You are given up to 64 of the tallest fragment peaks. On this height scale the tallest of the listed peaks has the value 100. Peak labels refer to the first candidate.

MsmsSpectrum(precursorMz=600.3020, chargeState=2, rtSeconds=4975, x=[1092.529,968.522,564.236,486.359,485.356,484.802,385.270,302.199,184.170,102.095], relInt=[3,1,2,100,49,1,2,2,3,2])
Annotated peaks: no ion series assigned
First choice: no reliable match

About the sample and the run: Sample details: organism: Helicobacter pylori. Proteins were digested with trypsin.